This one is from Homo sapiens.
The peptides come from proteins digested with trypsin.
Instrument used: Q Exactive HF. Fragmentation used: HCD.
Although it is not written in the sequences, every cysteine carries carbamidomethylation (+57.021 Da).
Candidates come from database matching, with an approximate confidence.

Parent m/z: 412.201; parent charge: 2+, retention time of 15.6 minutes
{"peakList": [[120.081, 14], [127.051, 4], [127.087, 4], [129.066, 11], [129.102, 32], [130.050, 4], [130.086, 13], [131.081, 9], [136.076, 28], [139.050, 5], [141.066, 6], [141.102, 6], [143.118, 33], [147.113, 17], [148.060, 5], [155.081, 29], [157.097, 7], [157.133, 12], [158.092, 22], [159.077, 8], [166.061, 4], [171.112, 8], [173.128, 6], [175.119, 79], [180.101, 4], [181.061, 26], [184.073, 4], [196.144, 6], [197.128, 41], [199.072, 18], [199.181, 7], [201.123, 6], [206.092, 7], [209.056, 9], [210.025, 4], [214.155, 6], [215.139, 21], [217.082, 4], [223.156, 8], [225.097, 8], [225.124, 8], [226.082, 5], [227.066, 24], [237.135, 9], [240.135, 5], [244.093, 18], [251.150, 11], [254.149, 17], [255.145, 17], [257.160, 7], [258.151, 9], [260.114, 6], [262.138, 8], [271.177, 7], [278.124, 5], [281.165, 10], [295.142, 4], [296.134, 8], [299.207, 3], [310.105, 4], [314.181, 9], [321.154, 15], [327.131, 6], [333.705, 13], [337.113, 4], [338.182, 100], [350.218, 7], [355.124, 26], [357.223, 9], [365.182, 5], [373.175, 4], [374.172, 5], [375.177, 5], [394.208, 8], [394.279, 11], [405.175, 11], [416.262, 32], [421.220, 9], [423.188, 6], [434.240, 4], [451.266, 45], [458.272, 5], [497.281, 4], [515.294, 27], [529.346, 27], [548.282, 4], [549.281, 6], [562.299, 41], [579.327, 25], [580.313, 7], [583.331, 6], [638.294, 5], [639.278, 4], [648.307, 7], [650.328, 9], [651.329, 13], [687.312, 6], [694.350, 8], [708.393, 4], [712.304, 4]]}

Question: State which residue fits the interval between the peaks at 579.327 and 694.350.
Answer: The peaks are 115.023 apart, matching aspartate (D) with residue mass 115.027.

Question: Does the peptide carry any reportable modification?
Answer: Modifications to report: none.

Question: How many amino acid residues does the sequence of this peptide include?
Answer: A total of 7 residues.

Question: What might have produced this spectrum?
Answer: {"EDAGIYR": "85%", "EEGGLYR": "10%"}
The fragments do not clearly separate these candidates.

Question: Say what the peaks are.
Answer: Imm-Y (136.08), y1-NH3 (158.09), y1 (175.12), a2 (217.08), b2-H2O (227.07), internal DAG (244.09), y2-NH3 (321.15), y2 (338.18), b4-H2O (355.12), y3-NH3 (434.24), y3 (451.27), y5-NH3 (562.30), y5 (579.33), y6 (694.35)

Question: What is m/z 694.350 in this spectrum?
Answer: The peak at m/z 694.350 is y6: the last 6 residues (DAGIYR), charge 1+.

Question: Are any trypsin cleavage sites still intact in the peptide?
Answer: None.